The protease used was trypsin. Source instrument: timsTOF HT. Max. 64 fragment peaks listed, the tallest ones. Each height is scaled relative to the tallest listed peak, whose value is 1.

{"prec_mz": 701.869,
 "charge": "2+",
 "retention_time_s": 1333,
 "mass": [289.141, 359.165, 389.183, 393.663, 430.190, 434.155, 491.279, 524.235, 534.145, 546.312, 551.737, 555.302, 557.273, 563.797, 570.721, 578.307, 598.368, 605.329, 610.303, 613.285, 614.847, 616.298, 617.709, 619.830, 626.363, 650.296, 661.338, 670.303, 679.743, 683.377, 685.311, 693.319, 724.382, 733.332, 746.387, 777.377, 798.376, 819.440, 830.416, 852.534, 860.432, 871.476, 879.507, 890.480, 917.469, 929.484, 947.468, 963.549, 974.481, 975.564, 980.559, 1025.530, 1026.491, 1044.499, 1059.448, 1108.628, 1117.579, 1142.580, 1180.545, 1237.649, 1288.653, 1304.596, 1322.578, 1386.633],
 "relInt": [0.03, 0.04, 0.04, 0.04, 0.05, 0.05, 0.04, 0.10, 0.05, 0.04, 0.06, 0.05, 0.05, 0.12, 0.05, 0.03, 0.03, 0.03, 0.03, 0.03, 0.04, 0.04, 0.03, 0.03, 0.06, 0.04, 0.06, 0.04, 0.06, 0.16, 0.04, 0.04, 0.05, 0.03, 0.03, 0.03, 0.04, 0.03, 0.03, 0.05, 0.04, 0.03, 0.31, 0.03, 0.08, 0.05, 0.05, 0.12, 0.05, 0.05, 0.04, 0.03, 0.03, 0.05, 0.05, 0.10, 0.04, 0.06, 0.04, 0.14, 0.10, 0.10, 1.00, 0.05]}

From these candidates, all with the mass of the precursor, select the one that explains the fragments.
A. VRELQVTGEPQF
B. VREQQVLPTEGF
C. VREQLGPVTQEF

(C)
Match counts for b and y ions: 4 for A, 1 for B and 8 for C.

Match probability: 99%
Labelled peaks:
- 524.235: y4
- 777.377: y7
- 626.363: b5
- 683.377: b6
- 879.507: b8
- 980.559: b9
- 1108.628: b10
- 1237.649: b11
- 598.368: a5